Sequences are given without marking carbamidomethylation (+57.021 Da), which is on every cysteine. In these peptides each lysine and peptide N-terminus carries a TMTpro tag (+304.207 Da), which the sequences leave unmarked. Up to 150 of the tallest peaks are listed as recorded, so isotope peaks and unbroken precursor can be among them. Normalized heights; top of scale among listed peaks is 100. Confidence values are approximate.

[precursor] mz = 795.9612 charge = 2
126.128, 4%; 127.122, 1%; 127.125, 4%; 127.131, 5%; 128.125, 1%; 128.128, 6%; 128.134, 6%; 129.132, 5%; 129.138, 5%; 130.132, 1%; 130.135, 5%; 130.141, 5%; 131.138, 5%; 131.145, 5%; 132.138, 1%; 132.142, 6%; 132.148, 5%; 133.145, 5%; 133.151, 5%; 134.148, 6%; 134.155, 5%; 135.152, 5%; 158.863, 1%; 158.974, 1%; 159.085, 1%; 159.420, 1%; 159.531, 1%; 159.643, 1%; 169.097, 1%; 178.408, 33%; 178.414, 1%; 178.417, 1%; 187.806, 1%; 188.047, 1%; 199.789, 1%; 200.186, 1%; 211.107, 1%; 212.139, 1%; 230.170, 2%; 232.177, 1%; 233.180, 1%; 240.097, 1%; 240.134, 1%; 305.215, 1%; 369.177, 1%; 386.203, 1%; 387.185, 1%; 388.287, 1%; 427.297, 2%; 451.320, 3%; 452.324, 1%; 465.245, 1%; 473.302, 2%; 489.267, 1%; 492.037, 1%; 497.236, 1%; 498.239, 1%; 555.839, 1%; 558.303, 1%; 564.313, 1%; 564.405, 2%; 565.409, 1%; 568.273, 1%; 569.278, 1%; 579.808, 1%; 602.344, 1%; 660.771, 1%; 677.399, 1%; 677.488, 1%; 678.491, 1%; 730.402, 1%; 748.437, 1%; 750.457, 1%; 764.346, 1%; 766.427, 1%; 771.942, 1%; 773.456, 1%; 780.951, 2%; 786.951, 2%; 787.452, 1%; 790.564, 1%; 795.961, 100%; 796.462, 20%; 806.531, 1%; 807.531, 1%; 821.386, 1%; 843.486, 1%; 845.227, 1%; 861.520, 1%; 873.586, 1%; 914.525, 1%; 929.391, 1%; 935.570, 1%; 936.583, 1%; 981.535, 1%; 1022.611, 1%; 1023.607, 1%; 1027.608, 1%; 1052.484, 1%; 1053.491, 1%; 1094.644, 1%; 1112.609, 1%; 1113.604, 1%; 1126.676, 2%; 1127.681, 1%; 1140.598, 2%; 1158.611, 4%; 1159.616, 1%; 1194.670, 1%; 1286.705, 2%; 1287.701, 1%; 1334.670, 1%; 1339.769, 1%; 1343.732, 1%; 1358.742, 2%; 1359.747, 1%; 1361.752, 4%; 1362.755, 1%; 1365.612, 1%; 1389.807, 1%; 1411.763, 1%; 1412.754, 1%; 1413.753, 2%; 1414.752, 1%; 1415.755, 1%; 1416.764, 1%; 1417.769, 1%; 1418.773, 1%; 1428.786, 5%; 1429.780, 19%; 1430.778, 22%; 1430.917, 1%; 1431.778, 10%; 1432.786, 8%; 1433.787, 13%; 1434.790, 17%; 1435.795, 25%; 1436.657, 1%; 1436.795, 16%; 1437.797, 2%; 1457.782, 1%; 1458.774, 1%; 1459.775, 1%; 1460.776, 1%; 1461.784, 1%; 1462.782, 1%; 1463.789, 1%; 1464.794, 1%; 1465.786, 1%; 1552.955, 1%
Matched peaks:
451.32: y1
602.34: y2
730.40: y3
843.49: y4
914.53: y5
1027.61: y6
1126.68: y7
465.25: b1
564.31: b2
677.40: b3
748.44: b4
861.52: b5
1140.60: b7
1112.61: a7
786.95: precursor-H2O 2+
795.96: precursor 2+
305.22: tag ion
126.13: reporter ion
127.12: reporter ion
127.13: reporter ion
127.13: reporter ion
128.13: reporter ion
128.13: reporter ion
128.13: reporter ion
129.13: reporter ion
129.14: reporter ion
130.13: reporter ion
130.14: reporter ion
130.14: reporter ion
131.14: reporter ion
131.15: reporter ion
132.14: reporter ion
132.14: reporter ion
132.15: reporter ion
133.15: reporter ion
133.15: reporter ion
134.15: reporter ion
134.16: reporter ion
135.15: reporter ion
452.32: y1 13C
787.45: precursor-H2O 2+ 13C
796.46: precursor 2+ 13C
1113.60: a7 13C
1127.68: y7 13C
Putative IDs: {"CVIALQEK and a sodium ion in place of a proton (+21.982 Da), position not fixed by the fragments": "40%"}
Observed mass: 1589.908 Da

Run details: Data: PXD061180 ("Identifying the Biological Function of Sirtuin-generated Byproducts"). The sample was prepared from Homo sapiens. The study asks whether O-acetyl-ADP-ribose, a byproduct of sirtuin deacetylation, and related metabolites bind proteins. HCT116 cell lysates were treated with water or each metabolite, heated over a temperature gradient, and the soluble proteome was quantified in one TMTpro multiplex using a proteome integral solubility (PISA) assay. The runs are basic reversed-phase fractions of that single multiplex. Sample conditions: strain: HCT116; material: cell lysate; extract: soluble fraction after 48-58 °C heat gradient; multiplexed treatments: water control, O-acetyl-ADP-ribose, ADP-ribose, nicotinamide, NAD, AMP (1 mM each). The protein sample was treated with trypsin for digestion. Measured on Orbitrap Fusion Lumos (HCD).